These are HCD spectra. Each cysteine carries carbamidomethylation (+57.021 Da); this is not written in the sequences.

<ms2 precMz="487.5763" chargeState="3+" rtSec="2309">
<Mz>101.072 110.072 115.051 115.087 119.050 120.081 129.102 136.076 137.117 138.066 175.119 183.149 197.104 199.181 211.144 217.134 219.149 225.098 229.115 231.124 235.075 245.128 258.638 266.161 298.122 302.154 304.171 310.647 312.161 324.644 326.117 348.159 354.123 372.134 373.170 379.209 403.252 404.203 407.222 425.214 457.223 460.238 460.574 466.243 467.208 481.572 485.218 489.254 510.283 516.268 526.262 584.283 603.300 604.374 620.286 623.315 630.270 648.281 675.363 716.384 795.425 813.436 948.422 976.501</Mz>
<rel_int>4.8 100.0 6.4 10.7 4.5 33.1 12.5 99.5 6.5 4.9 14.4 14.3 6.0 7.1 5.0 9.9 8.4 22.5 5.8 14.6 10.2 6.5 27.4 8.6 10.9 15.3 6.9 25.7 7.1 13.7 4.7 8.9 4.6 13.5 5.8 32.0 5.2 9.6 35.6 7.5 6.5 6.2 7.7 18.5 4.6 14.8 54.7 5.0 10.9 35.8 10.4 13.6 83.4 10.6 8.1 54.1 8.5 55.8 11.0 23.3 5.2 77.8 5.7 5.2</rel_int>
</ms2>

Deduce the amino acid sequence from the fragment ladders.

The precursor's neutral mass is 1459.707 Da, given m/z 487.5763 and charge 3+.

y-ion series, C-terminus onward, starting at 19.018 (water plus a proton):
y1 175.119: +156.101 = R
y3 379.209: +204.090 = a gap (could be F + G, in either order)
y4 516.268: +137.059 = H
y5 603.300: +87.032 = S
y6 716.384: +113.084 = L/I
y7 813.436: +97.052 = P
y8 976.501: +163.065 = Y
Remainder from the last y ion to MH+: 484.21 = a gap (residues unknown)

b ladder as read from the N-terminus, with a proton (1.007) as the base:
b2 225.098: +224.091 = a gap (could be H + S, in either order)
b3 372.134: +147.036 = M(+15.99)
b4 485.218: +113.084 = L/I
b5 648.281: +163.063 = Y

Result: (224.091 Da)M(+15.99)LYPLSH(204.090 Da)R, incomplete where a mass is shown. Leu and Ile weigh the same, so both are written L.

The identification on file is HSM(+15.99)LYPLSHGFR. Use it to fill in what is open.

The gap of 224.091 is HS, calculated 224.091.
The gap of 204.090 is GF, calculated 204.090.
Its calculated mass is 1459.703 Da, and the precursor gives 1459.707.

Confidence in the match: 99%
Identified fragments: 175.119: y1 +R, 379.209: y3 +GF, 516.268: y4 +H, 258.638: y4^2+, 603.300: y5 +S, 302.154: y5^2+, 716.384: y6 +L, 813.436: y7 +P, 407.222: y7^2+, 976.501: y8 +Y, 225.098: b2 +HS, 372.134: b3 +M(+15.99), 485.218: b4 +L, 648.281: b5 +Y, 324.644: b5^2+, 373.170: b6^2+ +P, 795.425: y7-H2O, 354.123: b3-H2O, 467.208: b4-H2O, 584.283: b5-CH4SO, 630.270: b5-H2O, 197.104: a2, 457.223: a4, 620.286: a5, 466.243: precursor-CH4SO^3+, 481.572: precursor-H2O^3+, 183.149: int. PL-CO, 211.144: int. PL, 235.075: int. SM(+15.99), 348.159: int. SM(+15.99)L, 110.072: immonium H, 120.081: immonium F, 136.076: immonium Y